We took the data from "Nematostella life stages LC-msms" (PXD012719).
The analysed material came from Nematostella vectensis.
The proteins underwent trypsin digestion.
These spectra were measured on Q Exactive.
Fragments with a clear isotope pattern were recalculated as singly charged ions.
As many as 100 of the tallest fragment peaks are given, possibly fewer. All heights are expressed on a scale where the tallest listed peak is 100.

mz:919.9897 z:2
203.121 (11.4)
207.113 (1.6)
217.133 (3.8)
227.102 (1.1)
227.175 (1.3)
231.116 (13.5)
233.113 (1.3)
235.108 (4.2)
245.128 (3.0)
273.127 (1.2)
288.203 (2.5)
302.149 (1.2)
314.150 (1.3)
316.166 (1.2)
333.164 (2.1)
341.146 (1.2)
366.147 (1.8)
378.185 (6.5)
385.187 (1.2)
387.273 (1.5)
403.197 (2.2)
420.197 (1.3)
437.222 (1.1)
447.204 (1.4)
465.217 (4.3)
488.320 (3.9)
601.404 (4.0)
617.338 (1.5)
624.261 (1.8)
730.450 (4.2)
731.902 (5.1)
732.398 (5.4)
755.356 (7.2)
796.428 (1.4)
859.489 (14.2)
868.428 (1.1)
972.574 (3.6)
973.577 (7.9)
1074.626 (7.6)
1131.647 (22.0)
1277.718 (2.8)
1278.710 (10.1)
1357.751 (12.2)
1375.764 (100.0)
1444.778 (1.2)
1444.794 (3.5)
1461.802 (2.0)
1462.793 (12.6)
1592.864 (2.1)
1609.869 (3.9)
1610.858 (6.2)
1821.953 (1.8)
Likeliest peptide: VMFSPFGTIEELTVLR
Confidence: 99%
Close rivals: none in contention
Formula: C85H135N19O24S
Precursor error: +0.0 ppm
Matched intensity: 26%
Bond coverage: 11 of 15
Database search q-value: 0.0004
Order not fixed by the main ion series: V1-M2, F6-T8, L15-R16
Fragment assignments:
a2: 203.12
b2: 231.12
y2: 288.20
int. PFG: 302.15
int. MFS: 366.15
b3: 378.19
y3: 387.27
int. PFGT: 403.20
a4: 437.22
b4-H2O: 447.20
b4: 465.22
y4: 488.32
y5: 601.40
y6: 730.45
y14-NH3++: 796.43
y7: 859.49
y8: 972.57
y11: 1277.72
y13-NH3: 1444.78
y13: 1461.80